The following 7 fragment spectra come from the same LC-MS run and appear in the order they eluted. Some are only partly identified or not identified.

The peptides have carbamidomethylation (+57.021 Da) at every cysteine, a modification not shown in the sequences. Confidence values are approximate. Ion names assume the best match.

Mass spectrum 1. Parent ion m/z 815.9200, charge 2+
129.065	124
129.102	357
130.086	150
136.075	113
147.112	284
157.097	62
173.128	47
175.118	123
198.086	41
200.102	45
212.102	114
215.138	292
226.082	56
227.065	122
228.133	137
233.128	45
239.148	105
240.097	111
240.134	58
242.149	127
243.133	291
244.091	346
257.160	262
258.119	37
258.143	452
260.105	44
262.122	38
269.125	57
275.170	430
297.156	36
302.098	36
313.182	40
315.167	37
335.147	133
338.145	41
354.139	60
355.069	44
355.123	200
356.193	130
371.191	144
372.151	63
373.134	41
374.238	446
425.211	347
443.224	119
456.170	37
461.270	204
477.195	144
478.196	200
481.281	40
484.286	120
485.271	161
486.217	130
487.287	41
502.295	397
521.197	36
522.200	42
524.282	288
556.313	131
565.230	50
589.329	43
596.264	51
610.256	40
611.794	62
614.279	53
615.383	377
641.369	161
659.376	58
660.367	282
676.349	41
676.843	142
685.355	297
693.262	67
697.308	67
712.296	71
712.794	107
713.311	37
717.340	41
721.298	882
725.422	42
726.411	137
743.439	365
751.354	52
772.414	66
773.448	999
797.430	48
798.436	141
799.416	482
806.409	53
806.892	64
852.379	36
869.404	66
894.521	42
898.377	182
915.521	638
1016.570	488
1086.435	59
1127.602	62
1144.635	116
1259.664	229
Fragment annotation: 129.102 y1-H2O+, 130.086 y1-NH3+, 147.112 y1+, 215.138 a2+, 243.133 b2+, 257.160 y2-H2O+, 258.143 y2-NH3+, 275.170 y2+, 355.123 internal EQD-H2O, 356.193 internal QVQ, 371.191 b3+, 372.151 internal QDQ, 373.134 internal EQD, 374.238 y3+, 484.286 y4-H2O+, 485.271 y4-NH3+, 486.217 b4+, 502.295 y4+, 596.264 b5-H2O+, 614.279 b5+, 615.383 y5+, 685.355 y12-H2O++, 697.308 b6-H2O+, 726.411 y6-NH3+, 743.439 y6+, 806.409 prec-H2O++, 869.404 b8-H2O+, 915.521 y8+, 1016.570 y9+, 1127.602 y10-NH3+, 1144.635 y10+, 1259.664 y11+
Leading candidate: LEQDQTTAQLQVQK selected as M+1, probability 90%
Backbone bonds with an ion: 11 of 13; Protein's organism: Homo sapiens; Measured neutral mass: 1629.825 Da (M+1 peak); Order not shown by the fragments: L1-E2, T7-A8

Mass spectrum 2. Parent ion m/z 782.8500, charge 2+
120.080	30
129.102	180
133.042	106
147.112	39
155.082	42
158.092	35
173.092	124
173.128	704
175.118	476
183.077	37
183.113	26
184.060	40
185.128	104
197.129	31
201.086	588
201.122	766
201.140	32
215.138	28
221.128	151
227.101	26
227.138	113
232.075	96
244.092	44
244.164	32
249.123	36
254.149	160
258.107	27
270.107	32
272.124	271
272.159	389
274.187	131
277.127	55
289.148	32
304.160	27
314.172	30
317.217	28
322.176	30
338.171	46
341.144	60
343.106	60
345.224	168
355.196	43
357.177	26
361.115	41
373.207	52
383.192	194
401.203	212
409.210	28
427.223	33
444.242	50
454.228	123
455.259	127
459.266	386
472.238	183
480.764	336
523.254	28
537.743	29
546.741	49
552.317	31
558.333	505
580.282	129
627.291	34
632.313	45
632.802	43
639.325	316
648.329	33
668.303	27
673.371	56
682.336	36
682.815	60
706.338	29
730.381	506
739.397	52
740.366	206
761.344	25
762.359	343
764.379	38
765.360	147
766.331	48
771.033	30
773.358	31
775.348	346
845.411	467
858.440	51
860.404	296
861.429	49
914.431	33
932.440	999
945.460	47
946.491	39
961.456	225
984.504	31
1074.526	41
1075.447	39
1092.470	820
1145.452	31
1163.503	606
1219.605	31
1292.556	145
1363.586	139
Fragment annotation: 133.042 immonium C(cam), 158.092 y1-NH3+, 173.092 internal AE-CO, 173.128 a2+, 175.118 y1+, 183.077 internal AE-H2O, 183.113 b2-H2O+, 185.128 internal LA, 201.086 internal AE, 201.122 b2+, 232.075 internal AC, 244.164 a3+, 254.149 b3-H2O+, 272.124 internal AEA, 272.159 b3+, 274.187 y2+, 314.172 internal LAE, 343.106 internal EAC-H2O, 345.224 y3+, 357.177 y7-NH3++, 361.115 internal EAC, 373.207 a4+, 383.192 b4-H2O+, 401.203 b4+, 444.242 a5+, 454.228 b5-H2O+, 459.266 y4+, 472.238 b5+, 546.741 y10++, 558.333 y5+, 730.381 y7+, 773.358 prec-H2O++, 845.411 y8+, 914.431 y9-H2O+, 932.440 y9+, 1075.447 y10-NH3+, 1092.470 y10+, 1163.503 y11+, 1292.556 y12+, 1363.586 y13+
Leading candidate: SLAEACSDGDVNAVR selected as M+1, probability 90%
Backbone bonds with an ion: 12 of 14; Protein's organism: Homo sapiens; Measured neutral mass: 1563.685 Da (M+1 peak); Order not shown by the fragments: S1-L2, G9-D10

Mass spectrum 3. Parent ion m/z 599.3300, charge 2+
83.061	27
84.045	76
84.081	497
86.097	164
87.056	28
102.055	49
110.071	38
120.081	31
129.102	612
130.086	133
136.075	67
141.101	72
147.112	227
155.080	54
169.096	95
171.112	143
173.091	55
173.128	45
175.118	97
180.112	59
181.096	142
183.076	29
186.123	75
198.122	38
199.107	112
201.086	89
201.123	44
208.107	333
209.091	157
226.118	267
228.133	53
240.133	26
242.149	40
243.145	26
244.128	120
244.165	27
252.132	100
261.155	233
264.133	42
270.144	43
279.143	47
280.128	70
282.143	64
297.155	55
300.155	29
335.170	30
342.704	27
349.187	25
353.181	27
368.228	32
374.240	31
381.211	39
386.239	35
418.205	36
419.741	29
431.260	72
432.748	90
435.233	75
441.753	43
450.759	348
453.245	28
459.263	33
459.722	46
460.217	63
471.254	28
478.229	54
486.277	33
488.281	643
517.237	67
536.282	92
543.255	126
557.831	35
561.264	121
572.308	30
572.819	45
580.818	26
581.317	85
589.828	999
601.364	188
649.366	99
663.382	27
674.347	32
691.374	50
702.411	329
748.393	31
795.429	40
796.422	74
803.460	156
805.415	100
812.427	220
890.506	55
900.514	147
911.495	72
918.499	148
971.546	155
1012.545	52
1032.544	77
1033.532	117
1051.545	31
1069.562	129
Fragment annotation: 84.045 immonium Q-NH3, 84.081 immonium K-NH3, 86.097 immonium L/I, 87.056 immonium N, 129.102 y1-H2O+, 130.086 y1-NH3+, 141.101 internal PA-CO, 147.112 y1+, 169.096 internal PA, 171.112 internal IG, 181.096 internal PT-H2O, 198.122 a2+, 199.107 internal PT, 208.107 b2-H2O+, 209.091 b2-NH3+, 226.118 b2+, 228.133 internal LN, 243.145 y2-H2O+, 244.128 y2-NH3+, 252.132 internal APT-H2O, 261.155 y2+, 270.144 internal APT, 279.143 b3-H2O+, 280.128 b3-NH3+, 282.143 internal PTT-H2O, 297.155 b3+, 300.155 internal PTT, 342.704 y7-H2O++, 374.240 y3+, 431.260 y4+, 441.753 y9-H2O++, 450.759 y9++, 471.254 y5-NH3+, 478.229 b5-NH3+, 486.277 y10++, 488.281 y5+, 589.828 prec-H2O++, 601.364 y6+, 691.374 b7-H2O+, 702.411 y7+, 748.393 b8-H2O+, 803.460 y8+, 805.415 b9-H2O+, 900.514 y9+, 918.499 b10-H2O+, 971.546 y10+, 1032.544 b11-H2O+, 1033.532 b11-NH3+
Leading candidate: QPAPTTIGGLNK selected as M+1, probability 90%
Backbone bonds with an ion: 10 of 11; Protein's organism: Homo sapiens; Measured neutral mass: 1196.645 Da (M+1 peak); Order not shown by the fragments: Q1-P2

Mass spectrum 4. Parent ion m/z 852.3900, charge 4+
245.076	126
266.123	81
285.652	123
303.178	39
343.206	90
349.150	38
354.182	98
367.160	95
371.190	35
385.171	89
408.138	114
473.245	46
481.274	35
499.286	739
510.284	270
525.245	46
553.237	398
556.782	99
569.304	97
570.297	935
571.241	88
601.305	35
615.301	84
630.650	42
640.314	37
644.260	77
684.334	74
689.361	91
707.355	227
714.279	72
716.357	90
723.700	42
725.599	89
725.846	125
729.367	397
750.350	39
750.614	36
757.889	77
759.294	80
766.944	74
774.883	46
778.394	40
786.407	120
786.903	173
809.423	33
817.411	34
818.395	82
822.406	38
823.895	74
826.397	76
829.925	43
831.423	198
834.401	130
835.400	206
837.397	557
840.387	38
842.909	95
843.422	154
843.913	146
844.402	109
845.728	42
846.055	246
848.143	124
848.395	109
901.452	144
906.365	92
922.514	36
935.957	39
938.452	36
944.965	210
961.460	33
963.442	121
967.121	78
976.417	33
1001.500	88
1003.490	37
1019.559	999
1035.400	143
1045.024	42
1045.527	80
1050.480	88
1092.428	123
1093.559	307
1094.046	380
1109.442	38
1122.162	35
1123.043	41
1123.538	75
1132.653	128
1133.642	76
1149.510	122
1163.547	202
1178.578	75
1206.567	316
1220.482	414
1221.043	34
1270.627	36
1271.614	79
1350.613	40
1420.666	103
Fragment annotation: 245.076 b2+, 285.652 y5++, 354.182 y6++, 408.138 b3+, 473.245 y4+, 570.297 y5+, 601.305 y16+++, 644.260 b5+, 689.361 y12++, 707.355 y6+, 729.367 y20+++, 757.889 y13++, 759.294 b6+, 786.407 y14++, 786.903 y14++ isotope, 817.411 y7-H2O+, 818.395 y7-NH3+, 835.400 y7+, 901.452 y16++, 906.365 b7+, 935.957 y17-H2O++, 944.965 y17++, 967.121 y26+++, 1001.500 y18++, 1035.400 b8+, 1045.024 y19++, 1045.527 y19++ isotope, 1092.428 b9+, 1093.559 y20++, 1220.482 b10+, 1221.043 b22-NH3++
Leading candidate: DEYVHDFEGQPSLSTEGHSIQTIQHPPSNR selected as M+1, probability 75%; else DEYVHDFEGQ[Deamidated]PSLSTEGHSIQTIQHPPSNR, probability 15%
Either deamidation, or the instrument picked a heavier isotope.
Protein's organism: Homo sapiens; Measured neutral mass: 3405.531 Da (M+1 peak)

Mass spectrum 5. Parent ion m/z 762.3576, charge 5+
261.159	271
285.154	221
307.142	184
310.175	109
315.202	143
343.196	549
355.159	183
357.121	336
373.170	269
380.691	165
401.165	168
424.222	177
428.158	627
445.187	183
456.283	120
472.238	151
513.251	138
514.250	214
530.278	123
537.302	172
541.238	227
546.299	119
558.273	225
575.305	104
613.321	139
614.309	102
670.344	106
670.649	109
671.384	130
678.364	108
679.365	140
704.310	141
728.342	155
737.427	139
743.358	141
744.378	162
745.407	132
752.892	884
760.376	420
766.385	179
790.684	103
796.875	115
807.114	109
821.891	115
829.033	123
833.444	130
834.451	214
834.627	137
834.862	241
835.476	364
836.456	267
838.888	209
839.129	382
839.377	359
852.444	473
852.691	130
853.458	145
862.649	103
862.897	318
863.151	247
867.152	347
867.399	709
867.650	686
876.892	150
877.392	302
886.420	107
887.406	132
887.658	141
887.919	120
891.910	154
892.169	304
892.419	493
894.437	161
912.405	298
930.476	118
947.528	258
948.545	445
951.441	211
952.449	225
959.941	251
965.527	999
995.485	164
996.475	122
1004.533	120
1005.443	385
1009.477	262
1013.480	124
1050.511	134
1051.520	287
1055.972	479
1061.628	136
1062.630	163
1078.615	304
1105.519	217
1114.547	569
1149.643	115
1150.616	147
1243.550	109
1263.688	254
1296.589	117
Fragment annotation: 315.202 a3+, 343.196 b3+, 456.283 b4+, 558.273 y9-NH3++, 670.649 y15+++, 704.310 y16+++, 728.342 y11++, 766.385 y6+, 790.684 y18+++, 796.875 y12++, 829.033 y19+++, 852.691 y20+++, 876.892 y13++, 877.392 y13++ isotope, 894.437 y7+, 912.405 y14++, 947.528 b8-H2O+, 948.545 b8-NH3+, 995.485 y8+, 1005.443 y15++, 1055.972 y16++, 1105.519 y17++, 1114.547 y9-H2O+
Leading candidate: [Carbamyl]-SLVLQRPQTWADCVTWACHHWHTQYSNNIR, probability 99%
Backbone bonds with an ion: 15 of 29; Protein's organism: Homo sapiens; Measured neutral mass: 3806.752 Da; Order not shown by the fragments: S1-V3, Q5-W10, H20-H22, Y25-R30

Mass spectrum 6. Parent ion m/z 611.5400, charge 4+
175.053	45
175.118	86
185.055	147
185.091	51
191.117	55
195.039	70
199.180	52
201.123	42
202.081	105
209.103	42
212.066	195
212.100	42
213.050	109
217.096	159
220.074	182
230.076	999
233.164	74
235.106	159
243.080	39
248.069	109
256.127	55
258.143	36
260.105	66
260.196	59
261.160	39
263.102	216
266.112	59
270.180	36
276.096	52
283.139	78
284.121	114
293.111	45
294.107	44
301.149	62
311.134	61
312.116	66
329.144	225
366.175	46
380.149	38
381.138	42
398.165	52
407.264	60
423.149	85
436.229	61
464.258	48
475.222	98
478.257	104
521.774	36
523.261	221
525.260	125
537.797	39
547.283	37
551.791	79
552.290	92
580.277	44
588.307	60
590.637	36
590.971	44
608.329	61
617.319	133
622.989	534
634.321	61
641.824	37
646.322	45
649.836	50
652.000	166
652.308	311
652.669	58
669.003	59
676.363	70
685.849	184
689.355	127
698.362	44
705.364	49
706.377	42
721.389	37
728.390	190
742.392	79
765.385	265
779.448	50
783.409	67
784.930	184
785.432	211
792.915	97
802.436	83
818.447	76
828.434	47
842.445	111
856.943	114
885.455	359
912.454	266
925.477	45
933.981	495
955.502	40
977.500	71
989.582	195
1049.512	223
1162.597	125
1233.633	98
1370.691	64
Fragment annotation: 175.118 y1+, 185.091 internal SP, 202.081 a2+, 209.103 internal HA, 212.066 b2-H2O+, 213.050 b2-NH3+, 220.074 internal CS-CO, 230.076 b2+, 233.164 internal FL-CO, 248.069 internal CS, 260.105 internal VC, 261.160 internal FL, 283.139 internal PGGA, 301.149 a3+, 311.134 b3-H2O+, 312.116 b3-NH3+, 329.144 b3+, 436.229 y4+, 523.261 y5+, 525.260 y9++, 590.637 y17+++, 590.971 y17+++ isotope, 617.319 y11++, 622.989 y18+++, 652.000 y19+++, 652.308 y6+, 685.849 y12++, 742.392 y13++, 765.385 y7+, 792.915 y14++, 828.434 y15++, 856.943 y16++, 885.455 y17++, 912.454 y8+, 933.981 y18++, 977.500 y19++, 1049.512 y9+, 1162.597 y10+, 1233.633 y11+, 1370.691 y12+
Leading candidate: DNVCSPGGATIHALHFLESGGFR selected as M+1, probability 90%
Backbone bonds with an ion: 19 of 22; Protein's organism: Homo sapiens; Measured neutral mass: 2442.131 Da (M+1 peak); Order not shown by the fragments: D1-N2, G20-F22

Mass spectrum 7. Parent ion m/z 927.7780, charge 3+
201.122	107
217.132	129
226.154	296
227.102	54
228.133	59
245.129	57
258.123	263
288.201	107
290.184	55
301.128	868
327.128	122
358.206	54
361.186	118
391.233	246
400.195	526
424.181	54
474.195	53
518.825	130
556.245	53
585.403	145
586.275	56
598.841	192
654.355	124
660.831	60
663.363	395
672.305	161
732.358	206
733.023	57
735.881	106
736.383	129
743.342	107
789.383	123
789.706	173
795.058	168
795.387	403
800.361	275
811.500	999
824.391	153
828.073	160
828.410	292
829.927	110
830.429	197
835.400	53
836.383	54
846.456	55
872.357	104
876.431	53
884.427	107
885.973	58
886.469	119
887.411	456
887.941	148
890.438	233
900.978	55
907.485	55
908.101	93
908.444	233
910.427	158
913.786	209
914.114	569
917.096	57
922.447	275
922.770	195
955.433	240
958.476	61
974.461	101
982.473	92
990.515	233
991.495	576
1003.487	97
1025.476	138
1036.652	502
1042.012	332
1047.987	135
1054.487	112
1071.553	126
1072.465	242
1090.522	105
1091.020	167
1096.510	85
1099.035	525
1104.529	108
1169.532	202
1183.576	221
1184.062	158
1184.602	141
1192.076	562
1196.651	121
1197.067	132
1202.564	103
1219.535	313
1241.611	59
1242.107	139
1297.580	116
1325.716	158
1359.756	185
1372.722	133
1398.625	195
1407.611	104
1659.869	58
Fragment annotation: 288.201 y2+, 400.195 internal VWN, 518.825 y9++, 585.403 y5+, 586.275 internal WVWN, 598.841 y10++, 654.355 y11-H2O++, 663.363 y11++, 800.361 b6+, 811.500 y7+, 828.073 y21+++, 828.410 y21+++ isotope, 829.927 y14++, 830.429 y14++ isotope, 982.473 y17-H2O++, 991.495 y17++, 1036.652 y9+, 1042.012 y18++, 1090.522 y19-NH3++, 1091.020 y19-NH3++ isotope, 1099.035 y19++, 1192.076 y20++, 1241.611 y21++, 1242.107 y21++ isotope, 1325.716 y11+
Leading candidate: [Acetyl]-AWVWNTHADFADECPKPELLAIR, probability 90%
Backbone bonds with an ion: 12 of 22; Protein's organism: Homo sapiens; Measured neutral mass: 2780.312 Da; Order not shown by the fragments: A1-W2, H7-D9, F10-D12, P15-K16, P17-E18, L19-A21, I22-R23

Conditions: Source organism: Homo sapiens. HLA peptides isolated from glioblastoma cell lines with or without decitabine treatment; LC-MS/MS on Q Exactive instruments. The sample: material: glioblastoma cell line cells. Fragmentation mode: HCD.